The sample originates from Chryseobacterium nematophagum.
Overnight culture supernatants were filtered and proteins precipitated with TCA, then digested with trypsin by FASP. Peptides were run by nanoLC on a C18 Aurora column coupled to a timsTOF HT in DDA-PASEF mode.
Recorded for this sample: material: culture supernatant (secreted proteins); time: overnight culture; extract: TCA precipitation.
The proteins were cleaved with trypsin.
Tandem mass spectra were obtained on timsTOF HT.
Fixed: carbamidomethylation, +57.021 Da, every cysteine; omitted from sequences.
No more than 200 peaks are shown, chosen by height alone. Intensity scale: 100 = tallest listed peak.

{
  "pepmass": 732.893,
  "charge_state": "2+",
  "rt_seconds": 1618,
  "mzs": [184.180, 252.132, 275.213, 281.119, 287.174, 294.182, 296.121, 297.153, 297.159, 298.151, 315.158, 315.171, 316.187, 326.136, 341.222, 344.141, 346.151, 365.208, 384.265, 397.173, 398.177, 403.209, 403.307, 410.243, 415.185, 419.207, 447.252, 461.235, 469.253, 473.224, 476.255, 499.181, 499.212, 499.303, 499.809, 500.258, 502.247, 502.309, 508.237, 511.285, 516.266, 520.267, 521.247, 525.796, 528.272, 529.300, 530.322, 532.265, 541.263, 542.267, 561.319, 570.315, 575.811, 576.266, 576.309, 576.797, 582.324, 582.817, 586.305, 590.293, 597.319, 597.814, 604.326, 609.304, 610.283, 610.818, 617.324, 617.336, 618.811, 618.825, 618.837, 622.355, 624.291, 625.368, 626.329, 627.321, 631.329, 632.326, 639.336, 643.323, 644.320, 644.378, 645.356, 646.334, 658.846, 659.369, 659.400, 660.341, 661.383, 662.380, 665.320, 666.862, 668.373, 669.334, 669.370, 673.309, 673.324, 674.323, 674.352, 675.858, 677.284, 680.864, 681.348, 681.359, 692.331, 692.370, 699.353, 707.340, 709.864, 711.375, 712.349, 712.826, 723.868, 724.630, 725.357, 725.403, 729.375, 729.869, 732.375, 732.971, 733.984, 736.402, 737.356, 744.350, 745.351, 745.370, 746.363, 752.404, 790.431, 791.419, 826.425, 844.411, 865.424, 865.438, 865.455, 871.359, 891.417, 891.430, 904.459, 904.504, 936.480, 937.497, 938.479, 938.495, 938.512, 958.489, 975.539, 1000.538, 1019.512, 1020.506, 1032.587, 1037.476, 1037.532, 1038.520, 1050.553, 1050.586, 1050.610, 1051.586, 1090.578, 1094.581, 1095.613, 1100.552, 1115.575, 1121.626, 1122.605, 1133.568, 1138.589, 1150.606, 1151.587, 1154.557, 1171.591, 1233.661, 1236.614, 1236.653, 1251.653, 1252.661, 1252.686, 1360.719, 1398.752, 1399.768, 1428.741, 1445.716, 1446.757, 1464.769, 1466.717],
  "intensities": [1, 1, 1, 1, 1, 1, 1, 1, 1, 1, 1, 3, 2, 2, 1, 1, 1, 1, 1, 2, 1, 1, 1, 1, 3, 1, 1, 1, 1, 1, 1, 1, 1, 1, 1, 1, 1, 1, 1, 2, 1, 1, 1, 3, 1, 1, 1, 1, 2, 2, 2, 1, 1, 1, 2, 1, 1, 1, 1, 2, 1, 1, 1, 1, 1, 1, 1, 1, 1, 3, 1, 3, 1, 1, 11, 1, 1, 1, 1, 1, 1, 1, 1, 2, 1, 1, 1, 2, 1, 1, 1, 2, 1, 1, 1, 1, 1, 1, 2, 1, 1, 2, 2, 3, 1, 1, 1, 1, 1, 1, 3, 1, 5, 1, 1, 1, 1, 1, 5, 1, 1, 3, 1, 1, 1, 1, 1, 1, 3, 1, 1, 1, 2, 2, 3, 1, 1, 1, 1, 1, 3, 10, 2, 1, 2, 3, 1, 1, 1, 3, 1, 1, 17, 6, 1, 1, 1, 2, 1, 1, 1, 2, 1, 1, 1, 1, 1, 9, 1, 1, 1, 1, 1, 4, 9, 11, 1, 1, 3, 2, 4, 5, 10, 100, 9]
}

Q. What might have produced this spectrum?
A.
1. NVTITAENKEAFK | near certain

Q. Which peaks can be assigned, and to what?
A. 287.17 a3, 294.18 y2, 297.16 b3-18, 315.17 b3, 316.19 int(TIT), 410.24 b4-18, 476.26 y4-18, 511.29 b5-18, 529.30 b5, 575.81 y10^2, 576.31 y10^2 M+1, 582.32 b6-18, 586.31 b11^2, 617.32 y11-18^2, 622.36 y5, 626.33 y11^2, 666.86 y12-18^2, 675.86 y12^2, 711.38 b7-18, 712.35 b7-17, 729.38 b7, 736.40 y6, 865.44 y7, 936.48 y8, 1019.51 y9-18, 1020.51 y9-17, 1037.53 y9, 1100.55 b10, 1133.57 y10-17, 1150.61 y10, 1154.56 b11-17, 1171.59 b11, 1233.66 y11-18, 1251.65 y11, 1252.66 y11 M+1, 1464.77 p

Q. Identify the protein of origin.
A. Trigger factor (D1631_06480, A0A3M7LB21), residues 186 to 198.

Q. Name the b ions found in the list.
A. b3, b5, b7, b10 and b11.